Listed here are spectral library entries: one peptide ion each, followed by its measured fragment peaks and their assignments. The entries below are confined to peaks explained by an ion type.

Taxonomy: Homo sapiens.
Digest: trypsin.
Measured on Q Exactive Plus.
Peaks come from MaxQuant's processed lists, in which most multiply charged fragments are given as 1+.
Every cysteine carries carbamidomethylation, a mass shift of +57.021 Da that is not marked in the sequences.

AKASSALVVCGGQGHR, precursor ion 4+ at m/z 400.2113
771.33 100 (y7)
870.40 45 (y8)
611.30 37 (y6)
629.36 24 (b7)
754.30 19 (y7-17)
516.28 19 (b6)
171.15 14 (int. VV-28)
969.47 12 (y9)
175.12 8 (y1)
369.20 7 (y3)
728.43 7 (b8)
133.04 7 (C(cam) immonium)
554.28 6 (y5)
306.15 6 (y6(2+))
260.10 5 (int. VC)
185.16 5 (int. LV-28)
199.14 5 (int. VV)
498.27 4 (b6-18)
445.24 3 (b5)
317.14 3 (int. ASSA)
213.16 3 (int. LV)
497.26 3 (y4)
312.18 2 (y2)
110.07 2 (H immonium)
200.14 2 (b2)
275.08 2 (int. CGG)
232.11 2 (int. VC-28)
195.09 2 (int. GH)
218.06 1 (int. CG)
186.09 1 (int. GQ)
488.28 1 (a6)
601.37 1 (a7)
How sure: 98%

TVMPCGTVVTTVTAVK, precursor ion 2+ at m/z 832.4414
1332.72 100 (y13)
1463.76 26 (y14)
201.12 17 (b2)
1075.64 6 (y11)
173.13 5 (a2)
818.50 5 (y8)
1314.71 4 (y13-18)
258.09 3 (int. PC)
917.57 3 (y9)
1235.67 3 (y12)
719.43 2 (y7)
332.16 2 (b3)
515.23 2 (int. PCGTV)
1445.75 2 (y14-18)
104.05 2 (M immonium)
1018.62 1 (y10)
416.16 1 (int. PCGT)
418.26 1 (y4)
614.30 1 (int. PCGTVV)
How sure: 99%

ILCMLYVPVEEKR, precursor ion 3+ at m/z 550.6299
757.42 100 (y6)
199.18 26 (a2)
1019.55 16 (y8)
856.49 14 (y7)
405.16 12 (int. LCM)
136.08 11 (Y immonium)
1423.70 10 (y11)
217.14 10 (int. ML-28)
169.13 9 (int. VP-28)
292.08 8 (int. CM)
227.17 8 (b2)
1132.64 7 (y9)
561.30 7 (y4)
133.04 6 (C(cam) immonium)
264.08 6 (int. CM-28)
175.12 5 (y1)
387.21 5 (b3)
568.23 5 (int. CMLY)
277.16 5 (int. LY)
1263.67 5 (y10)
566.82 5 (y9(2+))
660.36 4 (y5)
245.13 4 (int. ML)
408.19 3 (int. MLY)
518.24 3 (b4)
249.16 3 (int. LY-28)
303.21 3 (y2)
197.13 2 (int. VP)
428.75 2 (y7(2+))
631.33 2 (b5)
794.39 1 (b6)
How sure: 99%